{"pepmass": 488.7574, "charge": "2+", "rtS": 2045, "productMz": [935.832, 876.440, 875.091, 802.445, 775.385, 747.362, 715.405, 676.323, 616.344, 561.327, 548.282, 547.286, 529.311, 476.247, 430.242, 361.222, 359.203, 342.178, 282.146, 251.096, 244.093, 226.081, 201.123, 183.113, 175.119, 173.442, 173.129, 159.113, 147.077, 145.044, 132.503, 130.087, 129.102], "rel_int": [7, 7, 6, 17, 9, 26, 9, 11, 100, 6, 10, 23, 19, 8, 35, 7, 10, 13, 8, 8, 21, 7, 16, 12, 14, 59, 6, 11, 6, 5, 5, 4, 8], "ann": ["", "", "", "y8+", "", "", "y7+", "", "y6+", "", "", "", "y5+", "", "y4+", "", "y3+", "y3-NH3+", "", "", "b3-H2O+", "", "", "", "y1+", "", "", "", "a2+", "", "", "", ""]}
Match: SSSVSVAPSR - near certain
Mods: none
Calculated mass: 975.4985 Da
Precursor mass error: +1.8 ppm
Explained intensity: 48%
Backbone bonds with an ion: 7 of 9
Protein: Outer dynein arm-docking complex subunit 2 (Odad2, B2RY50)
Organism: Mus musculus
Precursor neutral mass: 975.500 Da
Order taken from the database: P8-S9
Probable second peptide in the scan: EVAEADSVR, charge 2, m/z 488.24; its peaks: y3+ 361.222, y4+ 476.247, y5+ 547.286, y6+ 676.323, y7+ 747.362

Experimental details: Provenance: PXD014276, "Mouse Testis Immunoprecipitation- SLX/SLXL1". Sample: Mus musculus. Immunoprecipitation of SLX/SLXL1 from mouse testis lysate followed by mass spectrometry. Testes from wild type, Slx knockout, Slxl1 knockout and double knockout males were compared to identify interacting proteins. Testis lysate IP with SLX/SLXL1 antibody on protein A Dynabeads, on-bead trypsin digestion, C18 desalting, nano LC (C18 50 cm, 180 min gradient), Orbitrap Fusion, data-dependent CID. The digestion used trypsin. Method used for fragmentation: HCD.